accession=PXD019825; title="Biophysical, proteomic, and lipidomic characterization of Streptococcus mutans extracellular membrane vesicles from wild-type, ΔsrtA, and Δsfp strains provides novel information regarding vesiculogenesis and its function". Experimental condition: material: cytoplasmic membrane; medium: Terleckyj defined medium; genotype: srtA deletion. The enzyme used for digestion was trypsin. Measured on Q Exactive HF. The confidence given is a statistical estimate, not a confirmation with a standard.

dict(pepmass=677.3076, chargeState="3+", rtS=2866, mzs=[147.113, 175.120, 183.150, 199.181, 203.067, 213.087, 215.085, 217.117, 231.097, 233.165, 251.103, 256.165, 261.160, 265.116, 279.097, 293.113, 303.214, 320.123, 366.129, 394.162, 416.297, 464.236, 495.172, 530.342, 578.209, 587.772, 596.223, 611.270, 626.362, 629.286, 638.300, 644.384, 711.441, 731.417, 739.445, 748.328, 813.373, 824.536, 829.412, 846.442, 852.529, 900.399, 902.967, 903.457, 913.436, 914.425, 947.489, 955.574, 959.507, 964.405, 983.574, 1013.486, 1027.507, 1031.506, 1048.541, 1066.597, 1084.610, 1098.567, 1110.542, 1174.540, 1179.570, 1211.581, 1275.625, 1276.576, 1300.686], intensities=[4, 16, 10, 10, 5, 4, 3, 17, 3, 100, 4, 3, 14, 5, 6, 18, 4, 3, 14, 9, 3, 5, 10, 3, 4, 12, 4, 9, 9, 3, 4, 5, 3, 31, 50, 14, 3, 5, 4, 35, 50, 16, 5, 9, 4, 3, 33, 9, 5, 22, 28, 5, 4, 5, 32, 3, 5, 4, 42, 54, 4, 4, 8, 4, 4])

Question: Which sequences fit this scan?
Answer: FISDYETPISEHM[+15.9949]TSEK
Est. probability: 99%

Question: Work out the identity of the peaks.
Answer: {"a2": 233.165, "y10": 1174.540, "y10-CH4SO": 1110.542, "y8": 964.405, "b2": 261.160, "y6": 748.328, "internal-SDY": 366.129, "y10 2+": 587.772, "internal-SDYE": 495.172, "y5": 611.270, "internal-YET": 394.162, "y4": 464.236, "y9-CH4SO": 1013.486, "y11 2+": 638.300, "y1": 147.113, "y7-CH4SO": 813.373, "y11-H2O 2+": 629.286}

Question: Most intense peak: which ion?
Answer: m/z 233.165 is identified as a2, representing the first 2 residues (FI), charge 1+, minus CO.

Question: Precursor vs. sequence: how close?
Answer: Computed m/z 677.3068, giving +1.1 ppm error.

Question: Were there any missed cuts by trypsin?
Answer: None.

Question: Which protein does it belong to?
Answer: Inosine-5'-monophosphate dehydrogenase (guaB, A0AAX1K1D5), residues 147 to 163.